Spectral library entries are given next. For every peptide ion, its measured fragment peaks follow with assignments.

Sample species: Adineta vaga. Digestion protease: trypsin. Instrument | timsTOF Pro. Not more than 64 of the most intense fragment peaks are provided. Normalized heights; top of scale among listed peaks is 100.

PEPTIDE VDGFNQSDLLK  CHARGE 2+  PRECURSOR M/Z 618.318
272.125 7 b3
316.149 6 int(SDL)
331.126 6 int(QSD)
373.188 16
373.284 7 y3
391.199 13
414.207 4
428.143 4
465.236 4
488.312 13 y4
494.192 5
514.263 6
516.216 4 b5-NH3
533.231 6 b5
540.233 8
545.200 5
558.252 9
562.225 8
575.341 43 y5
588.801 4
602.284 5
614.216 5
631.232 7
643.272 5
646.378 15
649.255 7
659.285 5
668.358 4
671.340 5
686.377 13 y6-NH3
703.401 38 y6
745.447 17
754.424 13
762.332 5
764.293 5
800.415 17 y7-NH3
808.410 4
817.444 100 y7
828.418 5
859.352 4
863.352 4 b8
867.509 12
877.367 6
908.512 6
959.401 5
964.516 33 y8
966.574 6
972.459 5
976.439 4 b9
1003.508 13
1021.533 72 y9
1101.526 6
1118.549 9 y10-H2O
1119.527 4 y10-NH3
1120.565 5
1120.593 9
1136.559 68 y10
1217.613 6
1235.581 6
1235.634 13 prec
1237.731 23
1318.719 4
4478.452 5
5000.000 7
Conf.: 0.99

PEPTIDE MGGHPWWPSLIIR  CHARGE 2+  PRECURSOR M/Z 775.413
355.155 9 a4
356.169 1
363.166 2
383.150 11 b4
480.203 2 b5
485.207 1
518.295 2
522.233 1
524.203 1
574.265 2
591.274 1
592.275 1
601.354 1
601.406 1 y5
605.333 1
631.379 3
652.868 3 y10++
653.835 1
666.276 3 b6
698.458 17 y6
710.391 1
720.351 1
731.333 1
765.915 1
780.358 1
806.456 2
824.364 3 a7
831.439 1
836.395 1
844.486 5
852.363 6 b7
869.476 1
884.536 6 y7
891.464 1
912.457 2
957.570 4
978.543 1
1028.605 4
1032.526 2
1070.620 1 y8
1071.619 2
1167.667 21 y9
1167.671 4
1179.584 1
1186.681 2
1286.723 1 y10-H2O
1334.760 1
1444.693 1
1505.710 2
1507.796 1
1530.803 1
1530.821 2
1531.691 2
1533.734 4
1548.734 8
1549.809 100 prec
1552.737 5
1646.875 1
2329.297 2
3103.185 1
3869.837 3
3880.513 9
4424.321 1
5000.000 25
Conf.: 0.99

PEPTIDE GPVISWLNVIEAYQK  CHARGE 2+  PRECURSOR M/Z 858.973
254.149 24 b3
275.171 6 y2
339.239 29 a4
367.235 12 b4
385.123 10
387.206 7 int(ISW)
438.236 20 y3
454.267 25 b5
464.224 8
509.271 24 y4
527.263 12
533.286 6
578.348 6
612.352 20 a6
622.337 17 b6-H2O
638.315 31 y5
640.351 23 b6
654.355 6
666.310 13
670.315 8
684.331 20
701.392 8
713.398 11
719.383 8
724.408 8
725.433 9 a7
735.424 8 b7-H2O
751.399 45 y6
753.397 8
753.427 22 b7
766.376 14
783.397 28
816.421 15
823.435 6
827.447 6
841.444 7
849.964 11 prec-H2O++
850.465 41 y7
915.488 29
949.506 15 b9-NH3
964.511 54 y8
967.536 17
986.529 7
993.535 11
1077.556 6
1077.600 69 y9
1106.618 9
1215.652 6
1263.676 45 y10
1279.709 6 b12
1350.707 22 y11
1351.706 33 y11 M+1
1388.771 6
1444.786 6
1463.791 23 y12
1469.761 54
1503.793 20
1661.889 6
1661.904 6
1715.774 10
1715.831 8
1716.933 100 prec
2032.003 7
5000.000 6
Conf.: 0.99